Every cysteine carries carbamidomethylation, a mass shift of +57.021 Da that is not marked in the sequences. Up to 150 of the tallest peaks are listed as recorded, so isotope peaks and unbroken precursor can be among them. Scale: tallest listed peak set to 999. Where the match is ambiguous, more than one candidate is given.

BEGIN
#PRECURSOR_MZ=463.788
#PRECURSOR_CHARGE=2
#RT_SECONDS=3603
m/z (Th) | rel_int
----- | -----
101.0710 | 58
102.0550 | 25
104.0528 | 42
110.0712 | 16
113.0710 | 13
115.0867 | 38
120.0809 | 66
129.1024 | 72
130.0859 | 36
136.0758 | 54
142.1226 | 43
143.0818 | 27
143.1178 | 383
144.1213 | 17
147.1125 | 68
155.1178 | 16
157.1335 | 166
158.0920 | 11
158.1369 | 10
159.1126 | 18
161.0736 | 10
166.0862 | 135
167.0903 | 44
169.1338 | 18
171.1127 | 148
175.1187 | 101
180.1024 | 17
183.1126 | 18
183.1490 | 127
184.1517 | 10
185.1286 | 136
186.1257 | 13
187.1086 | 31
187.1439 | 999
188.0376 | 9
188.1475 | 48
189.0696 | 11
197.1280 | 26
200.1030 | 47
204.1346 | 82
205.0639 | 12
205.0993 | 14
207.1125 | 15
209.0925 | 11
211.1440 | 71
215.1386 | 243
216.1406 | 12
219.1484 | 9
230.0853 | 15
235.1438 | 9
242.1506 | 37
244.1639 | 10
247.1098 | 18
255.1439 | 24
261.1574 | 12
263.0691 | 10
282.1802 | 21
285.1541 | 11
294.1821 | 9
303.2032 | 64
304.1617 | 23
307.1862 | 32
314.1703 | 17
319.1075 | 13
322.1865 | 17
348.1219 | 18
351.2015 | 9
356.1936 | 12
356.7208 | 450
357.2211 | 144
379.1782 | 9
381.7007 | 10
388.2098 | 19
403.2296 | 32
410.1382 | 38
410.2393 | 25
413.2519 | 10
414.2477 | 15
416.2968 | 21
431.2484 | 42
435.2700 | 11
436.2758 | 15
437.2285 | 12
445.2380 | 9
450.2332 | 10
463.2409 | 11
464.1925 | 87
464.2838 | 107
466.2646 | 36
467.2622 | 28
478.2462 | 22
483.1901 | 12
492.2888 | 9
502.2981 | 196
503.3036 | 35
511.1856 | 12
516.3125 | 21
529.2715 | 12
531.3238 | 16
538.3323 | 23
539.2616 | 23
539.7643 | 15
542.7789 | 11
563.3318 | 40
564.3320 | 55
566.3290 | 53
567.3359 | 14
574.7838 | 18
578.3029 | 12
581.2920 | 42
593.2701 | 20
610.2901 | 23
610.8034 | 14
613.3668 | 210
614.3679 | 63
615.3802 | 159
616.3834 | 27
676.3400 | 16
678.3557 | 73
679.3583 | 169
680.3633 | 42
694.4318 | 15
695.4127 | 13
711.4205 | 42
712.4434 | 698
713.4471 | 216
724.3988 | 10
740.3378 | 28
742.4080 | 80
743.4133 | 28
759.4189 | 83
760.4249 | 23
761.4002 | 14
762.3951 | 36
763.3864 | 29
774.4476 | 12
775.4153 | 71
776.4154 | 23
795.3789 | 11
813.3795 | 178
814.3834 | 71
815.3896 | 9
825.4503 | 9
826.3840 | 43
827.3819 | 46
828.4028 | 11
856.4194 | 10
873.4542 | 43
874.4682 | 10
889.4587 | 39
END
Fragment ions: 147.1125 y1 +K, 303.2032 y3 +GV, 502.2981 y5 +AQ, 615.3802 y6 +L, 356.7208 y7^2 +P, 215.1386 b2 +TL, 129.1024 y1-H2O, 130.0859 y1-NH3, 413.2519 y4-H2O, 695.4127 y7-NH3, 197.1280 b2-H2O, 294.1821 b3-H2O, 187.1439 a2, 183.1490 LP-CO internal, 200.1030 AQ internal, 211.1440 LP internal, 282.1802 PLA internal, 285.1541 QGV internal, 356.1936 AQGV internal, 410.2393 PLAQ internal, 467.2622 PLAQG internal, 566.3290 PLAQGV internal, 101.0710 immonium Q, 184.1517 LP-CO internal 13C, 188.1475 a2 13C, 216.1406 b2 13C, 357.2211 y7^2 13C, 503.3036 y5 13C, 567.3359 PLAQGV internal 13C, 616.3834 y6 13C
Peptide call: TLPLAQGVK
ID confidence: 95%
Mods: none
Calculated monoisotopic mass: 925.5597 Da
Cleavages seen: 5 of 8
Neutral mass: 925.561 Da
Residues the ladder does not order: T1-L2, A5-Q6, G7-V8
Probable second peptide in the scan: ALEPIVER (2+, m/z 463.77): 175.1187 y1, 185.1286 b2, 304.1617 y2, 314.1703 b3, 403.2296 y3, 516.3125 y4, 613.3668 y5, 742.4080 y6

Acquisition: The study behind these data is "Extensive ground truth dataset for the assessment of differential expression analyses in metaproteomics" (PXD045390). The digestion used trypsin. Run on Orbitrap Exploris 480, fragmented with HCD.